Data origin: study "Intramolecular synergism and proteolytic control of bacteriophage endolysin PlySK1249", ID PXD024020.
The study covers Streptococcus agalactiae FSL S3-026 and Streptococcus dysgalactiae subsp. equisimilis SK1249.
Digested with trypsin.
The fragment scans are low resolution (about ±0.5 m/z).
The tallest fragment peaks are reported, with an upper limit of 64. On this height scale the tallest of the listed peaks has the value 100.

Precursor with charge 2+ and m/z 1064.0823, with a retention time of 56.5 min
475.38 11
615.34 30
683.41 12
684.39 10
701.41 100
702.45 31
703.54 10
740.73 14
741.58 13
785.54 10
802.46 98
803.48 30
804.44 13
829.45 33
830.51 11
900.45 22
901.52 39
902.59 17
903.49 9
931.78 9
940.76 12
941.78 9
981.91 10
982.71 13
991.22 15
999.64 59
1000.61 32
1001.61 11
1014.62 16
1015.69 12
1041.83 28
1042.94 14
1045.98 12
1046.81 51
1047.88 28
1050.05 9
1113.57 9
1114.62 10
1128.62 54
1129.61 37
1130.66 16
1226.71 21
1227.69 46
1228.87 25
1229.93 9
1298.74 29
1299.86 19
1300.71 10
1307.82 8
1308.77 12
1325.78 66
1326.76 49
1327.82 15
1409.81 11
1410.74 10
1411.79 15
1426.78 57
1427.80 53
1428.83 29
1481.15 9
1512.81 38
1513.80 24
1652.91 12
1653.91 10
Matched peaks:
* 475.38 = y_4
* 701.41 = y_6 +PE
* 802.46 = y_7 +T
* 901.52 = y_8 +V
* 1014.62 = y_9 +I
* 1128.62 = y_10 +N
* 1227.69 = y_11 +V
* 1298.74 = y_12 +A
* 1411.79 = y_13 +L
* 1512.81 = y_14 +T
* 615.34 = b_6
* 829.45 = b_8 +TL
* 900.45 = b_9 +A
* 999.64 = b_10 +V
* 1113.57 = b_11 +N
* 1226.71 = b_12 +I
* 1325.78 = b_13 +V
* 1426.78 = b_14 +T
* 1652.91 = b_16 +PE
* 940.76 = b_18++ +NI
* 683.41 = y_6-H2O
* 1307.82 = b_13-H2O
* 1308.77 = b_13-NH3
* 1409.81 = b_14-NH3
* 991.22 = b_19++ or y_19-H2O++
* 702.45 = y_6 iso1
* 803.48 = y_7 iso1
* 830.51 = b_8 iso1
* 902.59 = y_8 iso1
* 1000.61 = b_10 iso1
* 1015.69 = y_9 iso1
* 1129.61 = y_10 iso1
* 1228.87 = y_11 iso1
* 1299.86 = y_12 iso1
* 1326.76 = b_13 iso1
* 1410.74 = b_14-NH3 iso1
* 1427.80 = b_14 iso1
* 1513.80 = y_14 iso1
* 1653.91 = b_16 iso1
Call: KLGSNDTLAVNIVTPENITK
Chance of being right: 0.99
Modifications: none
Chemical formula: C92H159N25O32
Calculated monoisotopic mass: 2126.1583 Da
Measured neutral mass: 2126.150 Da